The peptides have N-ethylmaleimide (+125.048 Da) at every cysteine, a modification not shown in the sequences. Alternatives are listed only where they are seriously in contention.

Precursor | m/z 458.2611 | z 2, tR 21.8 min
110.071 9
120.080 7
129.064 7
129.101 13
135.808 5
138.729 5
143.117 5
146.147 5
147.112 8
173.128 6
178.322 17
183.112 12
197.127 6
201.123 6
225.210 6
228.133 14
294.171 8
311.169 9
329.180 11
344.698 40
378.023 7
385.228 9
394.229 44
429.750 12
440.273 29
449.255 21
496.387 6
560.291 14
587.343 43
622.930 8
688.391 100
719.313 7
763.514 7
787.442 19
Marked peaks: immonium H = 110.07; immonium F = 120.08; b2 = 129.06; y1-H2O = 129.10; y1 = 147.11; int. VT-CO = 173.13; int. VT-H2O = 183.11; int. VT = 201.12; b3 = 228.13; y4++ = 294.17; b4-H2O = 311.17; b4 = 329.18; y5++ = 344.70; y6-H2O++ = 385.23; y6++ = 394.23; y7++ = 429.75; y3 = 440.27; parent-H2O++ = 449.26; y4 = 587.34; y5 = 688.39; y6 = 787.44
Peptide matches:
- GAVTFHRK (99%)
Formula: C41H66N14O10 | Monoisotopic mass: 914.5086 Da | Explained intensity: 81%

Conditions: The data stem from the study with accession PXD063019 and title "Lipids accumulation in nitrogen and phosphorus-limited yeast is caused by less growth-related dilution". The study covers Yarrowia lipolytica and Rhodotorula toruloides. The study tests whether lipid accumulation in nitrogen- or phosphorus-limited oleaginous yeasts comes from higher lipid biosynthetic flux or from less dilution by growth, using 13C-glucose tracing and quantitative proteomics in Rhodotorula toruloides and Yarrowia lipolytica. These runs are label-free, absolute-quantification proteomics of R. toruloides lysate spiked with the UPS2 standard and fractionated by reverse-phase HPLC. Experimental condition: strain: IFO0880; material: cells; method: label-free data-dependent acquisition, Orbitrap Fusion Lumos. Protease: trypsin. Peptide fragmentation: HCD.